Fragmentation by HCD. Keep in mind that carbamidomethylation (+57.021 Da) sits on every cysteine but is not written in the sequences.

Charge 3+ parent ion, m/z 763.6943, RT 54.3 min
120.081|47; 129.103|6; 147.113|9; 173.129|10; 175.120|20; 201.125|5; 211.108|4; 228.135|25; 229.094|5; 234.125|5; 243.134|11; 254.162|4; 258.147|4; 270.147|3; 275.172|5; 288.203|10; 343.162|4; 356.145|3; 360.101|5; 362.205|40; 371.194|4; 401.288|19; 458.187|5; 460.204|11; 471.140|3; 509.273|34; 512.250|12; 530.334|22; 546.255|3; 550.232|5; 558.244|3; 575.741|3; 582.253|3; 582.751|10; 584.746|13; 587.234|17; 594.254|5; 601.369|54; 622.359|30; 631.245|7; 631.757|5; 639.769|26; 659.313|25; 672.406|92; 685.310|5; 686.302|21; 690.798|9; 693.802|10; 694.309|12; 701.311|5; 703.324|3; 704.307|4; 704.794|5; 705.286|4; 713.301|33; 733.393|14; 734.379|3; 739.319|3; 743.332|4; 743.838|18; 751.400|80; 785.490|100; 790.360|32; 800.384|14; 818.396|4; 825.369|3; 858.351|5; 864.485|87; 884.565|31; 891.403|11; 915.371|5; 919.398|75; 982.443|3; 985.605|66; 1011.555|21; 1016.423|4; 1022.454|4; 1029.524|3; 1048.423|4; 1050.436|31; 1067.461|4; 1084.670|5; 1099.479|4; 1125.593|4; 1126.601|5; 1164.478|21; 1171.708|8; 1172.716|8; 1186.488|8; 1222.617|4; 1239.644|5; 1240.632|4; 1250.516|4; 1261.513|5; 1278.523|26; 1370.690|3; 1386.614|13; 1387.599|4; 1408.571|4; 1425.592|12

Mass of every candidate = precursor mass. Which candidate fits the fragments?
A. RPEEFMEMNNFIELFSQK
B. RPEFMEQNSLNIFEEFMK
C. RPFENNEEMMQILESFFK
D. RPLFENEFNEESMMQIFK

Candidate A, RPEEFMEMNNFIELFSQK. Count the b and y ions that match: 24 for A, 3 for B, 5 for C and 3 for D.

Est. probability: 0.99
Peak identities:
120.081,imm. F
129.103,y1-H2O
147.113,y1
229.094,internal-NN
243.134,internal-IE
254.162,b2
258.147,y2-NH3
275.172,y2
356.145,internal-PEE
362.205,y3
460.204,b7++
509.273,y4
512.250,b4
582.751,b9++
622.359,y5
631.245,b10-NH3++
639.769,b10++
659.313,b5
704.307,b11-H2O++
704.794,b11-NH3++
713.301,b11++
733.393,y6-H2O
734.379,y6-NH3
751.400,y6
790.360,b6
825.369,b13-H2O++
864.485,y7
891.403,a7
919.398,b7
1011.555,y8
1050.436,b8
1125.593,y9
1126.601,y9 isotope
1164.478,b9
1222.617,y10-NH3
1239.644,y10
1261.513,b10-NH3
1278.523,b10
1370.690,y11
1408.571,b11-NH3
1425.592,b11